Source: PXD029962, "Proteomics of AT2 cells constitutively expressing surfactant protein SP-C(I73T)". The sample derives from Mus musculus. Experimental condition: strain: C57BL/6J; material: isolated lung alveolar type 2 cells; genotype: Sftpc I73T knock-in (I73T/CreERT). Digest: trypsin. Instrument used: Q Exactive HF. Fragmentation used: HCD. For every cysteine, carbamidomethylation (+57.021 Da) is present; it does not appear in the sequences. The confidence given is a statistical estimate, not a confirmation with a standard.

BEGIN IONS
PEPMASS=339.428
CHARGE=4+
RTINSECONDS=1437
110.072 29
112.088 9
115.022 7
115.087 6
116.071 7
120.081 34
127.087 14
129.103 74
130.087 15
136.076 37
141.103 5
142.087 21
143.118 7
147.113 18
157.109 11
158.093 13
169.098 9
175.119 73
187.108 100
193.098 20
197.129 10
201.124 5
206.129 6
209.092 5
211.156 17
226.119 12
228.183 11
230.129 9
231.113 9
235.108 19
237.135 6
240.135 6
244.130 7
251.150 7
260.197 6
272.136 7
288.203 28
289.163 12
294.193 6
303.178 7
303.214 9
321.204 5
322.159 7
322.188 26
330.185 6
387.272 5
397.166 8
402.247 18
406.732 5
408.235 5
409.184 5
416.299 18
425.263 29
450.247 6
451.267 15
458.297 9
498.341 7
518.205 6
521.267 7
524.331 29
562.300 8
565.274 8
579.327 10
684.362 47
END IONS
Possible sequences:
#1 VDVGGDKCVHLR (confidence 99%)
PTMs: only the fixed ones
Molecular formula: C56H95N19O18S
Explained intensity: 39%
Bond coverage: 7 of 11
Source protein: Cystatin-B (Cstb, Q62426)
Taxon: Mus musculus
Observed mass: 1353.683 Da
Residues the ladder does not order: V1-V3, G4-D6
Marked peaks: 110.072 Imm-H, 112.088 Imm-R-NH3, 157.109 y1-H2O, 158.093 y1-NH3, 175.119 y1, 187.108 a2, 288.203 y2, 397.166 int(CVH), 406.732 y6++, 408.235 y3-NH3, 425.263 y3, 521.267 y9++, 524.331 y4, 684.362 y5